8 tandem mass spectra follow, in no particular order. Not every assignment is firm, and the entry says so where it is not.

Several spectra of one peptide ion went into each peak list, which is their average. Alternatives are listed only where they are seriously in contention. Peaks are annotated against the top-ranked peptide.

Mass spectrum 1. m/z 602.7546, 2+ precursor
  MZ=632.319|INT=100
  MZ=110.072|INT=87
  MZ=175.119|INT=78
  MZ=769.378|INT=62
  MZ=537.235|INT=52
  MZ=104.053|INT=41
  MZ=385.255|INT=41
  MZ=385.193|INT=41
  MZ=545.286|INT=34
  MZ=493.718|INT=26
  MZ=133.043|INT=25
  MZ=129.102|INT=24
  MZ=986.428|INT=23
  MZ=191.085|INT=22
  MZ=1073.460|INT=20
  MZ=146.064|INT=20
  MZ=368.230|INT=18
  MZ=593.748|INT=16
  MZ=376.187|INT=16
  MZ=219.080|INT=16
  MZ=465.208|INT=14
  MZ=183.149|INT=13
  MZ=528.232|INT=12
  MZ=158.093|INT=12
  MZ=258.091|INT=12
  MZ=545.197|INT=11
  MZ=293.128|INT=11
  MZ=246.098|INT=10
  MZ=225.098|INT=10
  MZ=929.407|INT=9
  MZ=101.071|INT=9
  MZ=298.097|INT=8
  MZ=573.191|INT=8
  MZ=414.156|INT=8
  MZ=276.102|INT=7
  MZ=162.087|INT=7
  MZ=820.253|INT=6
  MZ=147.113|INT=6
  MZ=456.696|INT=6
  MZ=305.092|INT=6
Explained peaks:
- immonium M, 104.053
- immonium H, 110.072
- immonium C(cam), 133.043
- y1-NH3, 158.093
- y1, 175.119
- a2, 191.085
- b2, 219.080
- HS internal, 225.098
- b3-H2O, 258.091
- b3, 276.102
- C[+57.0215]H internal, 298.097
- SGC[+57.0215] internal, 305.092
- y3-NH3, 368.230
- y6-H2O++, 376.187
- y6++, 385.193
- y3, 385.255
- y7-NH3++, 456.696
- y7++, 465.208
- y8++, 493.718
- y9-H2O++, 528.232
- y9++, 537.235
- a5, 545.197
- y4, 545.286
- b5, 573.191
- parent-H2O++, 593.748
- y5, 632.319
- y6, 769.378
- b7, 820.253
- y7, 929.407
- y8, 986.428
- y9, 1073.460
Sequence: MSGC[+57.0215]HSC[+57.0215]PIR, 99%
Backbone bonds with an ion: 8 of 9
Source protein: Uncharacterized oxidoreductase YdhV (ydhV, P76192)
Protein positions: 304-313

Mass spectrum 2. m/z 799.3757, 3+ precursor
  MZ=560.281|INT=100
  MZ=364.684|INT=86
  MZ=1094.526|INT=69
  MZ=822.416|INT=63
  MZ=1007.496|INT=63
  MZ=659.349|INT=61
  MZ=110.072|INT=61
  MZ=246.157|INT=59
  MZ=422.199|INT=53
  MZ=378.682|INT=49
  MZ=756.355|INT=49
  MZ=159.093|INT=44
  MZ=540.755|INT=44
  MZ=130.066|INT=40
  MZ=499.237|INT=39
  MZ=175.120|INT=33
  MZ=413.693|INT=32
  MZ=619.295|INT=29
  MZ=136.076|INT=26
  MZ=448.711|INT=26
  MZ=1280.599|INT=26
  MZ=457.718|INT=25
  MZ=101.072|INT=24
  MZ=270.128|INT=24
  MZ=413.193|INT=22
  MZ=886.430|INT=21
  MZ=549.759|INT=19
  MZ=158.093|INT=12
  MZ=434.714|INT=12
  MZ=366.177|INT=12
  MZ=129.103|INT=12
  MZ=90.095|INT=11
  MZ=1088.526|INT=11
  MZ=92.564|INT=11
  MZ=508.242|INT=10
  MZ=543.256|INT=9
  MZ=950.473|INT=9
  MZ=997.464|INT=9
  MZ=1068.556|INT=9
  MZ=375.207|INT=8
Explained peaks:
- immonium Q, 101.072
- immonium H, 110.072
- immonium Y, 136.076
- y1-NH3, 158.093
- immonium W, 159.093
- y1, 175.120
- y2, 246.157
- b6++, 378.682
- b7-H2O++, 413.193
- b7++, 422.199
- b8-H2O++, 448.711
- b8++, 457.718
- b9-H2O++, 499.237
- b9++, 508.242
- y6-NH3, 543.256
- b10-H2O++, 549.759
- y6, 560.281
- b5, 619.295
- y7, 659.349
- b6, 756.355
- y8, 822.416
- y9, 950.473
- b9-H2O, 997.464
- y10, 1007.496
- y11, 1094.526
- y12, 1280.599
Sequence: NYRNAHSATTWSGQYVGGAEAR, 99%
Backbone bonds with an ion: 14 of 21

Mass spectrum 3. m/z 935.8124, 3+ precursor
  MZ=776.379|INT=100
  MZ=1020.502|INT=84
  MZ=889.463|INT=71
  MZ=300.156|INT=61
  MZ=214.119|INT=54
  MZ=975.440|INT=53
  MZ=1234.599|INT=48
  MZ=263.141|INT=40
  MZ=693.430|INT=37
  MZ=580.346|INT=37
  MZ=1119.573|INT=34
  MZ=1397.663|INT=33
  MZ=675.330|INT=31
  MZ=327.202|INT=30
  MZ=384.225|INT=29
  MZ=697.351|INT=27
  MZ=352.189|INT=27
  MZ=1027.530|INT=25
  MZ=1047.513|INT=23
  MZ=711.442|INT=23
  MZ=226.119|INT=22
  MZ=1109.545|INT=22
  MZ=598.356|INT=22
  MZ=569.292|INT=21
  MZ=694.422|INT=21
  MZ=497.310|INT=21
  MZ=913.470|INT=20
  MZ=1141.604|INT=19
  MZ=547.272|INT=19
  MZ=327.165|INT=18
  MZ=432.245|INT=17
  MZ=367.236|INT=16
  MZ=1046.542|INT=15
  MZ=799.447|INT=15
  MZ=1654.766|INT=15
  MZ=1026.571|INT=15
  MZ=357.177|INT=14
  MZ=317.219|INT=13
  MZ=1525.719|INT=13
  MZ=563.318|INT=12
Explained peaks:
- b2, 214.119
- y3, 317.219
- b3, 327.202
- b4, 384.225
- y4, 432.245
- b5, 497.310
- y5, 547.272
- b6-H2O, 580.346
- b6, 598.356
- y6, 675.330
- b7-H2O, 693.430
- b7-H2O isotope, 694.422
- b7, 711.442
- y7, 776.379
- y8, 889.463
- y9, 1020.502
- y10, 1119.573
- y11, 1234.599
- y12, 1397.663
- y13, 1525.719
- y14, 1654.766
Sequence: NVLGLTLPQ[+0.9840]TLEQYDVMLTQDDAVK, 90%; alternatively NVLGLTLPQTLEQ[+0.9840]YDVMLTQDDAVK, 5%
Backbone bonds with an ion: 18 of 24
Source protein: Dihydroxy-acid dehydratase (ilvD, P05791)
Protein positions: 351-375

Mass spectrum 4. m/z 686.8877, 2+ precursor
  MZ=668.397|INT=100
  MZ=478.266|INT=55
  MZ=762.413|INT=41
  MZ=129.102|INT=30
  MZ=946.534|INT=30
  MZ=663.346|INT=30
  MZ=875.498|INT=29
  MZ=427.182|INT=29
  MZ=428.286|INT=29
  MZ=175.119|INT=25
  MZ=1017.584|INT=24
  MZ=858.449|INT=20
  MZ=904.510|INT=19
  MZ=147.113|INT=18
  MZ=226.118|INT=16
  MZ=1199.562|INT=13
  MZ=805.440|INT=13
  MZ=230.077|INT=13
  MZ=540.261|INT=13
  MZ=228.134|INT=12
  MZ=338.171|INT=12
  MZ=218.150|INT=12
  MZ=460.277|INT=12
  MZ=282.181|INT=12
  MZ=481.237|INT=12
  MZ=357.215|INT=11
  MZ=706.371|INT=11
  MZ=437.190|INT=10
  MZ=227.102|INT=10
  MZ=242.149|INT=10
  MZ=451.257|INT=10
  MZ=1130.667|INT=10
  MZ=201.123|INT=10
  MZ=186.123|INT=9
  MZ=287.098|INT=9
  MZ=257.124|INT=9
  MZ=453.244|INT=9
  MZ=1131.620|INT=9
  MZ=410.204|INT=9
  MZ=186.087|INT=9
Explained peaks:
- y1-H2O, 129.102
- y1, 147.113
- b2-H2O, 226.118
- b2-NH3, 227.102
- y4, 460.277
Sequence: N[+0.9840]KTQLIDVIAEK, 60%

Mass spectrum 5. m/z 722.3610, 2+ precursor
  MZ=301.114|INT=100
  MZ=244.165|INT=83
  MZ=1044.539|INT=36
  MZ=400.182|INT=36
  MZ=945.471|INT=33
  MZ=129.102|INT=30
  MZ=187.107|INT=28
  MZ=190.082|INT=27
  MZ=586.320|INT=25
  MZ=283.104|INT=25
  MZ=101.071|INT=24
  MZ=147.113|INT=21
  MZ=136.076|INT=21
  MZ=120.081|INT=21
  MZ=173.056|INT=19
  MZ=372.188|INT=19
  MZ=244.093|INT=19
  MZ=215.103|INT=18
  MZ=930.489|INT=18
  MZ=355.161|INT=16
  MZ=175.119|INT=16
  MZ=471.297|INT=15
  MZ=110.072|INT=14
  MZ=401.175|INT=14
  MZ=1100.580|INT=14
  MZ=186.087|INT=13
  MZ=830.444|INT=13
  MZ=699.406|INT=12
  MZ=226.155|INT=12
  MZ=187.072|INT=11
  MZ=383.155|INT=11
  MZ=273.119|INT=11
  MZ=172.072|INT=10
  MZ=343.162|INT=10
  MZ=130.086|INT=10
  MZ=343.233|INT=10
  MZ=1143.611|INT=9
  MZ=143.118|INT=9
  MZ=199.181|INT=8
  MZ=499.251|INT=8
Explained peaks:
- immonium Q, 101.071
- y1-H2O, 129.102
- y1-NH3, 130.086
- y1, 147.113
- b2, 173.056
- GQ internal, 186.087
- VD-CO internal, 187.107
- VD internal, 215.103
- y2-H2O, 226.155
- N[+0.9840]GA internal, 244.093
- y2, 244.165
- a3, 273.119
- b3-H2O, 283.104
- b3, 301.114
- N[+0.9840]GAV internal, 343.162
- y3, 343.233
- a4, 372.188
- b4-NH3, 383.155
- b4, 400.182
- y5, 471.297
- b5, 499.251
- y6, 586.320
- y7, 699.406
- y8, 830.444
- y9, 945.471
- y10, 1044.539
- y11, 1143.611
Sequence: N[+0.9840]GQVVDMLN[+0.9840]GAVPK, 99%
Backbone bonds with an ion: 11 of 13
Source protein: Thioredoxin 2 (trxC, P0AGG4)
Protein positions: 115-128

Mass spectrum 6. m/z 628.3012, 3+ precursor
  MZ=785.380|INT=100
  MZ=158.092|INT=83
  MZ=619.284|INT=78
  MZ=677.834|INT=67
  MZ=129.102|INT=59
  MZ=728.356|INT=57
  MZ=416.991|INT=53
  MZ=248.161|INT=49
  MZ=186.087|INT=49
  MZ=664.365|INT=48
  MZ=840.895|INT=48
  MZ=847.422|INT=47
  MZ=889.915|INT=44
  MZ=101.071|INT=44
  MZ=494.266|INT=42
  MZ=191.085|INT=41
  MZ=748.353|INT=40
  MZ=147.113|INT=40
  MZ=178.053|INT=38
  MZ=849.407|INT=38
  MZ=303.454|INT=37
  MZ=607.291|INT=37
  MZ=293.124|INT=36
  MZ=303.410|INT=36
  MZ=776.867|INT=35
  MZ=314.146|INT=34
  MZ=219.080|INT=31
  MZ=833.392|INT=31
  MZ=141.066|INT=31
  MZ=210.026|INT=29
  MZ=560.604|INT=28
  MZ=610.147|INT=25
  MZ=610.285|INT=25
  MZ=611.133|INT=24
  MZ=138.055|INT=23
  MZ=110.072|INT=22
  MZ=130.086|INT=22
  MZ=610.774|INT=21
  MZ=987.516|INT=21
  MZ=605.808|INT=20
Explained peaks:
- immonium Q, 101.071
- y1-H2O, 129.102
- y1-NH3, 130.086
- y1, 147.113
- a2, 158.092
- b2, 186.087
- y2, 248.161
- b3, 314.146
- y10++, 605.808
- y12++, 677.834
- y13++, 728.356
- y14-NH3++, 776.867
- y14++, 785.380
- y15-NH3++, 840.895
- y15++, 849.407
Sequence: NAQNTGSSGEYREQITK, 90%
Backbone bonds with an ion: 7 of 16

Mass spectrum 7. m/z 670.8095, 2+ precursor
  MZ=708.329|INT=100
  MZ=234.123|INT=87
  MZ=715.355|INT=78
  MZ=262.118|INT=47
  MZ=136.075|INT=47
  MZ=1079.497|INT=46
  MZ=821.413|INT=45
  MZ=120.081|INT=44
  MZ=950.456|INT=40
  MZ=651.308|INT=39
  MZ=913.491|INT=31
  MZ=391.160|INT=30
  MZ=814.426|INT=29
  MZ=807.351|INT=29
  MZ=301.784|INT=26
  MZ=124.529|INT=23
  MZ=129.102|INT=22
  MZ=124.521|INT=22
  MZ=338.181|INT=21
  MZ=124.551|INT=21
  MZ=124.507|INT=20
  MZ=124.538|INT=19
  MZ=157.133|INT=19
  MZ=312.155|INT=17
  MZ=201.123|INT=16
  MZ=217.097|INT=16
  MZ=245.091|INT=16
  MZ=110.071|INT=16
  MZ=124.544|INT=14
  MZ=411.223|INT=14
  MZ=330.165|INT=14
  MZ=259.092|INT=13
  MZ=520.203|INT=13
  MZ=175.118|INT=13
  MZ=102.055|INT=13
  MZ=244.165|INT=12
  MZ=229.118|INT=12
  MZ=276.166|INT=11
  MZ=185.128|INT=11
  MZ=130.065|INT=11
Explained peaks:
- immonium E, 102.055
- immonium F, 120.081
- immonium Y, 136.075
- y1, 175.118
- a2, 234.123
- b2-NH3, 245.091
- EE internal, 259.092
- b2, 262.118
- y2, 338.181
- b3, 391.160
- b4, 520.203
- y5, 651.308
- y6, 708.329
- y7, 821.413
- y8, 950.456
- y9, 1079.497
Sequence: NFEELGPSEYR, 99%
Backbone bonds with an ion: 7 of 10
Source protein: Putative transposon gamma-delta 80.3 kDa protein (tnpX, Q00042)
Protein positions: 592-602

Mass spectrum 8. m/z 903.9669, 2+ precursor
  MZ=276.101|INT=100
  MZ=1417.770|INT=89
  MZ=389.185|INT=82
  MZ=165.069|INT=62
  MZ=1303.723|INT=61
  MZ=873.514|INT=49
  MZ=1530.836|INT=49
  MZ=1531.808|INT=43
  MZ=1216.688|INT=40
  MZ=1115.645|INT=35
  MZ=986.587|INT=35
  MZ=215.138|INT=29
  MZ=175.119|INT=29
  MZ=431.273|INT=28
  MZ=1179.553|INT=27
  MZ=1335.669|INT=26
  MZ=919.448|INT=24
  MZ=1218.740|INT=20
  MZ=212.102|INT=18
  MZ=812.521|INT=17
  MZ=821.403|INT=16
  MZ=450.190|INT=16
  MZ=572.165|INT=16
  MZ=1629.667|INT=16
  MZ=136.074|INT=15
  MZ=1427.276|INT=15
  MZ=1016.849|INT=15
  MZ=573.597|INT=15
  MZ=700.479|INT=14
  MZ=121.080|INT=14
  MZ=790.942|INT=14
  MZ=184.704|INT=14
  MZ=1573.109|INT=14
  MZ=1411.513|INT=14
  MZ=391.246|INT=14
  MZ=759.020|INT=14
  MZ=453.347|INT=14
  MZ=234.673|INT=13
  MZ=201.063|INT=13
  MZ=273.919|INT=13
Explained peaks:
- y1, 175.119
- b2-CH4SO, 212.102
- b2, 276.101
- b3, 389.185
- y3, 431.273
- y7, 873.514
- y9, 1115.645
- y10, 1216.688
- y11, 1303.723
Sequence: M[+15.9949]QLN[+0.9840]STEISELIKQR, 99%
Backbone bonds with an ion: 8 of 14
Source protein: ATP synthase subunit alpha (atpA, P0ABB0)
Protein positions: 1-15

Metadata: Source organism: Escherichia coli. MS2 fragmentation method: HCD.